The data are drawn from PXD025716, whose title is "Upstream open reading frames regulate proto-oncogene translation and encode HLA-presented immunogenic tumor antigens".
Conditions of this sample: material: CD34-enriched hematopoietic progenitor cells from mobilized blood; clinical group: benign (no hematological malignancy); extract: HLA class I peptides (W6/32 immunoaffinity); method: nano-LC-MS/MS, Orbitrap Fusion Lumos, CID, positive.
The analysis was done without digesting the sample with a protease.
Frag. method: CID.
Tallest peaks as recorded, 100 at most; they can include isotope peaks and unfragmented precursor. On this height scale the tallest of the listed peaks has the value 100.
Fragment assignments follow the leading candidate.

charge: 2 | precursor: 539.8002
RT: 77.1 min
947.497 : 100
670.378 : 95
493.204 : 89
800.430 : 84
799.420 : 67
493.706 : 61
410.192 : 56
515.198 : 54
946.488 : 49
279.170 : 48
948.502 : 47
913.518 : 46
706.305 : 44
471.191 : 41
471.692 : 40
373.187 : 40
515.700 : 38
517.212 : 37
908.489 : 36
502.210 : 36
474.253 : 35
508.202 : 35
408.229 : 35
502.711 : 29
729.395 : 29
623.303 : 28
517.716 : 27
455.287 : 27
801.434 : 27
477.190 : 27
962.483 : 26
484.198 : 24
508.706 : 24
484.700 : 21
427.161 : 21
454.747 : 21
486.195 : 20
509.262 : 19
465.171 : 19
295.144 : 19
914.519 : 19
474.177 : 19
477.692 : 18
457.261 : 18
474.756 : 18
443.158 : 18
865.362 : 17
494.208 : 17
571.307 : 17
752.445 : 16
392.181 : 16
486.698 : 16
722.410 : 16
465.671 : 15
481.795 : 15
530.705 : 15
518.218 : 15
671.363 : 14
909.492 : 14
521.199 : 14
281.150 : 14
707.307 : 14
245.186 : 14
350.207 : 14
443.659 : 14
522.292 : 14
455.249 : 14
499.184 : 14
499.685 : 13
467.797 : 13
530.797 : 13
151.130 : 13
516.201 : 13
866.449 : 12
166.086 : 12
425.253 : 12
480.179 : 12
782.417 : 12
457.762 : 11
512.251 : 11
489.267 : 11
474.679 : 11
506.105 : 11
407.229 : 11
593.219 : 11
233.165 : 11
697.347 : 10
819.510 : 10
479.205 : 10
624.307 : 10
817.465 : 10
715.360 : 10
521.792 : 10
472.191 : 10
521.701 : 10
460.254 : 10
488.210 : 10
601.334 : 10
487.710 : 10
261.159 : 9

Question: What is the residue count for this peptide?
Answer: 9 residues in total.

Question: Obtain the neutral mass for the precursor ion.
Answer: Neutral mass = 2 × (m/z − 1.00728) = 1077.586 Da.

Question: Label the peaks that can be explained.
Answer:
y1 +F: 166.086
y2 +L: 279.170
y3 +A: 350.207
y7: 866.449
b5: 601.334
b6 +Q: 729.395
b7 +A: 800.430
b8 +L: 913.518
y2-H2O: 261.159
y4-H2O: 460.254
b7-H2O: 782.417
precursor-H2O(2+): 530.797
b7 iso1: 801.434
b8 iso1: 914.519

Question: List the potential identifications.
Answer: VIPQYQALF
Conf.: 0.99
Further peaks fit a co-eluting peptide: VLLESEQFL [z=2] - y3 407.229, b4 455.287, y5 623.303, b6 671.363, b7 799.420, b8 946.488